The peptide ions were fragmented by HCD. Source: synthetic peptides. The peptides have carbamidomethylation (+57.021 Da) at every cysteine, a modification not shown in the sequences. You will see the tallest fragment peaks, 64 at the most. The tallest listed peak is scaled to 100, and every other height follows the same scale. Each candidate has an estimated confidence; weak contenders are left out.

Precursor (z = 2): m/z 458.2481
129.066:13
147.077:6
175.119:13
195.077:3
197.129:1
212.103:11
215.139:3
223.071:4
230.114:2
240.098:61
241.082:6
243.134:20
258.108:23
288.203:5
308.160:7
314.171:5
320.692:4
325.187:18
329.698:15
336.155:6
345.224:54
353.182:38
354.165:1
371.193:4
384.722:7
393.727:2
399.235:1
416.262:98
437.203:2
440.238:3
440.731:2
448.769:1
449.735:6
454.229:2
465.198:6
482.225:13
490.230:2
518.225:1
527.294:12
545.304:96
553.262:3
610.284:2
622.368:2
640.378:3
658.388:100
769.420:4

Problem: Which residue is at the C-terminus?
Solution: Arginine, R.

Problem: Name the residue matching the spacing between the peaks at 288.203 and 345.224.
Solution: The peaks are 57.021 apart, matching glycine (G) with residue mass 57.021.

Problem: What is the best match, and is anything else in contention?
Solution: EQLEAGIR
Posterior probability: 0.99

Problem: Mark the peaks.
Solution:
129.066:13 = AG internal
147.077:6 = ?
175.119:13 = y1
195.077:3 = ?
197.129:1 = ?
212.103:11 = ?
215.139:3 = LE-CO internal
223.071:4 = ?
230.114:2 = a2
240.098:61 = b2-H2O
241.082:6 = b2-NH3
243.134:20 = LE internal
258.108:23 = b2
288.203:5 = y2
308.160:7 = ?
314.171:5 = LEA internal
320.692:4 = y6-H2O^2
325.187:18 = ?
329.698:15 = y6^2
336.155:6 = ?
345.224:54 = y3
353.182:38 = b3-H2O
354.165:1 = b3-NH3
371.193:4 = b3
384.722:7 = y7-H2O^2
393.727:2 = y7^2
399.235:1 = y4-NH3
416.262:98 = y4
437.203:2 = ?
440.238:3 = ?
440.731:2 = ?
448.769:1 = ?
449.735:6 = precursor-NH3^2
454.229:2 = ?
465.198:6 = ?
482.225:13 = b4-H2O
490.230:2 = ?
518.225:1 = ?
527.294:12 = y5-H2O
545.304:96 = y5
553.262:3 = b5-H2O
610.284:2 = b6-H2O
622.368:2 = ?
640.378:3 = y6-H2O
658.388:100 = y6
769.420:4 = y7-NH3

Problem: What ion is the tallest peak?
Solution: mz=658.388; ion=y6; description=the last 6 residues (LEAGIR), charge 1+

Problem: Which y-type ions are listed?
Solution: y1, y2, y3, y4, y5, y6 and y7.

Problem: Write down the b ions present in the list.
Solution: b2 and b3.

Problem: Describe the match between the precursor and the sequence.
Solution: Using the theoretical m/z of 458.2483, one obtains an error of -0.5 ppm.